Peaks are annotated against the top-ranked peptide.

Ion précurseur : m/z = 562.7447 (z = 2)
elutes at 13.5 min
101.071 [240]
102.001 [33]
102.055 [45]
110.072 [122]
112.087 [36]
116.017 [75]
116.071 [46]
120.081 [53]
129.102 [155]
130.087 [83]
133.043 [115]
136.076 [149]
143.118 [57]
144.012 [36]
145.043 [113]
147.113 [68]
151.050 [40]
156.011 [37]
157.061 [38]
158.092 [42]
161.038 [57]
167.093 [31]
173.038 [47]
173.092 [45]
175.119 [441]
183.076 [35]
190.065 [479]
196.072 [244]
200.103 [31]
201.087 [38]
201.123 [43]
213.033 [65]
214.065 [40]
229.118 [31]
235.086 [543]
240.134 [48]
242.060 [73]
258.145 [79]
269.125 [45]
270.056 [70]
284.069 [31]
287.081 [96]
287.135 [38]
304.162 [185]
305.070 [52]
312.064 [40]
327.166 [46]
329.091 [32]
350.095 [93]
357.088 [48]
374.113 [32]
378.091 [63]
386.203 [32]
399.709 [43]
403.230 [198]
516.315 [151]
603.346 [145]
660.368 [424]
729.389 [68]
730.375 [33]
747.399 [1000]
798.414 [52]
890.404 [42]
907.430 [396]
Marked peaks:
102.055 Imm-E
112.087 Imm-R-NH3
133.043 Imm-C(cam)
158.092 y1-NH3
175.119 y1
190.065 a1
201.123 internal SL
229.118 internal VE
240.134 internal GSL-H2O
258.145 internal GSL
287.135 y2-NH3
304.162 y2
350.095 a2
378.091 b2
386.203 y3-NH3
403.230 y3
516.315 y4
603.346 y5
660.368 y6
729.389 y7-H2O
730.375 y7-NH3
747.399 y7
890.404 y8-NH3
907.430 y8
Putative peptide: (cam)-C(cam)C(cam)SGSLVER - fairly confident, 90%
Chemical formula: C42H73N15O17S2 | Precursor mass error: -0.2 ppm | Share of listed intensity explained: 57% | Bond coverage: 8 of 8

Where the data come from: For digestion, trypsin was used. The mass spectrometer used was Q Exactive HF, with HCD as the fragmentation method.